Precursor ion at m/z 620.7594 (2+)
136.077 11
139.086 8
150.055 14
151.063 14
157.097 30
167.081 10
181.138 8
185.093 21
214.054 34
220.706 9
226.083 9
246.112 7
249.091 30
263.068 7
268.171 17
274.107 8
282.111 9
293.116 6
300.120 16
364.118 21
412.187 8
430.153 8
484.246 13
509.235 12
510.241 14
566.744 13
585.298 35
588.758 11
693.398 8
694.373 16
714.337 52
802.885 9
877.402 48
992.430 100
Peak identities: y1 181.138; y2 268.171; y4 484.246; y5 585.298; y6 714.337; y7 877.402; y8 992.430; b2 249.091; b3 364.118; b2-64 185.093; b3-64 300.120; precursor-64^2 588.758; internal M[Oxidation]D 263.068; immonium Y 136.077
Top candidate: TM[Oxidation]DYETSESR[Label:13C(6)]
Confidence: 99%
Formula: C42[13C]6H75N13O23S
Mass error: +1.7 ppm
Intensity explained: 61%
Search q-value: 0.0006
From protein: Disheveled-associated activator of morphogenesis 1 (DAAM1, Q9Y4D1)
Species: Homo sapiens
Order not fixed by the main ion series: T1-M2, S7-E8

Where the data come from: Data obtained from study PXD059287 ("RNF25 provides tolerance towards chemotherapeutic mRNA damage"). Material from Homo sapiens was analysed. Sample conditions: strain: HAP1; material: cells; dose: 5 µM; time: 4 hours; extract: diGly (ubiquitin remnant) peptide enrichment. Protease: trypsin. How were the spectra acquired? On Q Exactive Plus, using HCD.